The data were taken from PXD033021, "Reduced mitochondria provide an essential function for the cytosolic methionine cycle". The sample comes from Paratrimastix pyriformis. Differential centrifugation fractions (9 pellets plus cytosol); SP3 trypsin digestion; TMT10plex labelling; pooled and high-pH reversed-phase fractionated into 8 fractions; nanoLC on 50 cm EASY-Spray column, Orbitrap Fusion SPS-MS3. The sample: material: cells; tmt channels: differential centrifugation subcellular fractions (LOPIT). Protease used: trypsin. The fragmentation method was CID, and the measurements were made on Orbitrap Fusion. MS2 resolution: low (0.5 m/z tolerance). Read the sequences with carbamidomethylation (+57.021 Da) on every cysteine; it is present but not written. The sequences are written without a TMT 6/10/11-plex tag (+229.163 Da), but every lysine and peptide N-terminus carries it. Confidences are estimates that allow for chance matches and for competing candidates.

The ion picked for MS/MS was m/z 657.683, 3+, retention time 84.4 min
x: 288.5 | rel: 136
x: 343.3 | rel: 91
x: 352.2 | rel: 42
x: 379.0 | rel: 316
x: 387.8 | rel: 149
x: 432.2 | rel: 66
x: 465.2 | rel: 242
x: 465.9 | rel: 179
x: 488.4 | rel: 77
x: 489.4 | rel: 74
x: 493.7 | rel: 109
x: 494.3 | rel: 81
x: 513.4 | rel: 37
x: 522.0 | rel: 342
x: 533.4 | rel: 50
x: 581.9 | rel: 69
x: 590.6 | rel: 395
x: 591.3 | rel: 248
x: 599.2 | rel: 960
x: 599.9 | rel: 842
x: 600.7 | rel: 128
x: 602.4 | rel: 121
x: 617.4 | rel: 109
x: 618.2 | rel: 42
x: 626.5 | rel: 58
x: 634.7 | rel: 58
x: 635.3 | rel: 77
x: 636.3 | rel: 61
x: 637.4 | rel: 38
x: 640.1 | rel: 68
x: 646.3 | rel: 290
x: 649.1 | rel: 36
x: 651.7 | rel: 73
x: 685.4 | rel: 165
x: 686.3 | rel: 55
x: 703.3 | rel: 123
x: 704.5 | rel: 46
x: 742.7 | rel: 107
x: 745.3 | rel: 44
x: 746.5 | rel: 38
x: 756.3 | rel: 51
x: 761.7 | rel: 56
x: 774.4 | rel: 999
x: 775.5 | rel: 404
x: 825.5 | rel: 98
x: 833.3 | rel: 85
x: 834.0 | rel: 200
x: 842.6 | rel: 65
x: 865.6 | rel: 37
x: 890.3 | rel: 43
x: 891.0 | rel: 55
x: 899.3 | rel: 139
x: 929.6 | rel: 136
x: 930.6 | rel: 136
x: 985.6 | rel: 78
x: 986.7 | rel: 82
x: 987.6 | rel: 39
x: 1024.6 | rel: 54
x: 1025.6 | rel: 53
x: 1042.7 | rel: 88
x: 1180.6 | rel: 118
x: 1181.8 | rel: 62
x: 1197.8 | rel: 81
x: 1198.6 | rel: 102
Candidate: SN[Deamidated]GITAPNGPSQETVIR
P(correct): 98%
Close rivals: n/a
Modifications: deamidation on N2; Formula: C80[13C]4H140N23[15N]O30; From protein: Narbonolide/10-deoxymethynolide synthase PikA1 (PAPYR_8948, A0ABQ8U9J5); Protein positions: 11926-11942; Species: Paratrimastix pyriformis; Order not shown by the fragments: S1-N2, G3-I4, P7-N8, P10-S11, T14-V15
Peak identities:
- 488.4: y4
- 617.4: y5
- 745.3: y6
- 929.6: y8
- 465.2: y8²⁺
- 986.7: y9
- 1197.8: y11
- 599.2: y11²⁺
- 432.2: b2
- 602.4: b4
- 703.3: b5
- 774.4: b6
- 387.8: b6²⁺
- 985.6: b8
- 1042.7: b9
- 522.0: b9²⁺
- 742.7: b13²⁺
- 842.6: b15²⁺
- 899.3: b16²⁺
- 1180.6: y11-NH3
- 756.3: b6-H2O
- 1024.6: b9-H2O
- 493.7: y9²⁺ or b8²⁺
- 685.4: y13²⁺ or b5-H2O
- 618.2: y5+i
- 775.5: b6+i
- 987.6: y9+i
- 1181.8: y11-NH3+i